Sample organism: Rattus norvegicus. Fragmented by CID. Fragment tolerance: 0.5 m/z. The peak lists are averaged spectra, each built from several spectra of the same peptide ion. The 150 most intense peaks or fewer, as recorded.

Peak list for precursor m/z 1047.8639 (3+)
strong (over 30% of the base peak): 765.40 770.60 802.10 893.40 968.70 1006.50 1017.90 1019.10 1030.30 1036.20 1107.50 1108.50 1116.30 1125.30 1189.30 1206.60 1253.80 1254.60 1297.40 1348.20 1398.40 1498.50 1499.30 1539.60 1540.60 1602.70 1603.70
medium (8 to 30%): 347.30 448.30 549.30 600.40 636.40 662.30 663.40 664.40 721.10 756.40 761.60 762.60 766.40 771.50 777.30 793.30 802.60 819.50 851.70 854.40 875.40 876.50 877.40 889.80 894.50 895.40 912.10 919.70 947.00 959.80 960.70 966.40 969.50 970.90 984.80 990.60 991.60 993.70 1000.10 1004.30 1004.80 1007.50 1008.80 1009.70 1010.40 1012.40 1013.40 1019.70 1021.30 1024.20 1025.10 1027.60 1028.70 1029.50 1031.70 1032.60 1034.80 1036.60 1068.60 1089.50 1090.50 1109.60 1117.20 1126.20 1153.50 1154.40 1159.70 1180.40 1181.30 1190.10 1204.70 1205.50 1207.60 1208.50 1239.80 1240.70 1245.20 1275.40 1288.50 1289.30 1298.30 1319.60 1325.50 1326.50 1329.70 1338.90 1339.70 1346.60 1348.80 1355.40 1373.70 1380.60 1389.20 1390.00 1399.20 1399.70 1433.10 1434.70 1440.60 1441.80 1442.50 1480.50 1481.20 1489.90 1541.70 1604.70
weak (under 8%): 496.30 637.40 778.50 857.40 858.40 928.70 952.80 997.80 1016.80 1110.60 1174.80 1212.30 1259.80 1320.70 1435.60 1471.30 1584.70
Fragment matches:
m/z 347.30: y3
m/z 448.30: y4
m/z 549.30: y5
m/z 636.40: y6
m/z 765.40: y7
m/z 893.40: y8
m/z 1006.50: y9
m/z 1107.50: y10
m/z 1206.60: y11
m/z 1319.60: y12
m/z 1434.70: y13
m/z 1602.70: y15
m/z 802.10: y15 2+
m/z 851.70: y16 2+
m/z 1239.80: y23 2+
m/z 1325.50: b12
m/z 663.40: b12 2+
m/z 1440.60: b13
m/z 1539.60: b14
m/z 770.60: b14 2+
m/z 854.40: b16 2+
m/z 912.10: b17 2+
m/z 968.70: b18 2+
m/z 1017.90: b19 2+
m/z 1068.60: b20 2+
m/z 1125.30: b21 2+
m/z 1189.30: b22 2+
m/z 1253.80: b23 2+
m/z 1297.40: b24 2+
m/z 1398.40: b26 2+
m/z 1441.80: b27 2+
m/z 1498.50: b28 2+
m/z 875.40: y8-H2O
m/z 1089.50: y10-H2O
m/z 1584.70: y15-H2O
m/z 637.40: y6 iso1
m/z 766.40: y7 iso1
m/z 894.50: y8 iso1
m/z 1007.50: y9 iso1
m/z 1108.50: y10 iso1
m/z 1207.60: y11 iso1
m/z 1320.70: y12 iso1
m/z 1326.50: b12 iso1
m/z 1435.60: y13 iso1
m/z 1540.60: b14 iso1
m/z 1603.70: y15 iso1
Top candidate: SSIYGRPGAC(cam)YIDVPADLVTLQESTTSIK (confident, 99%)
Calculated mass: 3140.5700 Da
Intensity explained: 49%
Protein match: 2-hydroxyacyl-CoA lyase 1 (Hacl1, Q8CHM7)
Taxon: Rattus norvegicus